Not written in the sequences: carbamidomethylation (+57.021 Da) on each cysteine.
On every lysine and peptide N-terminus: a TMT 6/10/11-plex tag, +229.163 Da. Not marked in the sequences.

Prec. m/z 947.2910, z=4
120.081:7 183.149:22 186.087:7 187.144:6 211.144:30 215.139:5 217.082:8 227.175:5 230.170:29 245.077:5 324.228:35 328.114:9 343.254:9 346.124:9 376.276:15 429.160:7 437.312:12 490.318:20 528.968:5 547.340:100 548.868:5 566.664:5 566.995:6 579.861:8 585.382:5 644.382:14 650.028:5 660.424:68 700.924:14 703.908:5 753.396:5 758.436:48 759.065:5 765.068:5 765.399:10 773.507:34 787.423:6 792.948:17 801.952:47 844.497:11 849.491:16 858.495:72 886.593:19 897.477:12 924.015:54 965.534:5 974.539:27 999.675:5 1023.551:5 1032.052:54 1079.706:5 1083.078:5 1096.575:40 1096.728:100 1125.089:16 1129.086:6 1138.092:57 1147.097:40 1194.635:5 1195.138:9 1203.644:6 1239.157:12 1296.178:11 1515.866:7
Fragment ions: {"183.149": "internal-PI-CO", "186.087": "internal-AN", "187.144": "internal-TI-CO", "211.144": "internal-PI", "215.139": "internal-TI", "217.082": "internal-ES", "227.175": "internal-IL", "230.170": "intact tag", "245.077": "internal-DE", "324.228": "internal-PIL", "328.114": "internal-TDE-H2O", "343.254": "b1", "346.124": "internal-TDE", "376.276": "y1", "437.312": "internal-PILI", "490.318": "y2", "547.340": "y3", "548.868": "y8(2+)", "579.861": "b6(2+)", "585.382": "b3", "644.382": "b7(2+)", "660.424": "y4", "700.924": "b8(2+)", "758.436": "b9(2+)", "773.507": "y5", "792.948": "b10-H2O(2+)", "801.952": "b10(2+)", "849.491": "b11-H2O(2+)", "858.495": "b11(2+)", "886.593": "y6", "924.015": "b12(2+)", "965.534": "b13-H2O(2+)", "974.539": "b13(2+)", "999.675": "y7", "1032.052": "b14(2+)", "1079.706": "y8-NH3", "1096.575": "b15(2+)", "1096.728": "y8", "1138.092": "b16-H2O(2+)", "1147.097": "b16(2+)", "1194.635": "b17-H2O(2+)", "1195.138": "b17-H2O(2+)+i", "1203.644": "b17(2+)", "1239.157": "b18(2+)", "1296.178": "b19(2+)", "1515.866": "b9"}
Assignment: LLESKEELDSLMTDETIANVPILILGNK, firm
Molecular formula: C160[13C]12H292N35[15N]3O53S
Calculated mass: 3785.1356 Da
Mass error: -0.2 ppm
Intensity explained: 90%
From protein: Small COPII coat GTPase SAR1B (Sar1b, Q9CQC9)
Organism: Mus musculus
Order taken from the database: L2-E3, S4-E6

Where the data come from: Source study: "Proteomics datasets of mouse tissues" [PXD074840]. The sample was sourced from Mus musculus. Experimental condition: strain: C57BL/6N; sex: male and female mixed in TMT set. Protease: trypsin. Instrument: Orbitrap Exploris 240 (fragmentation by HCD).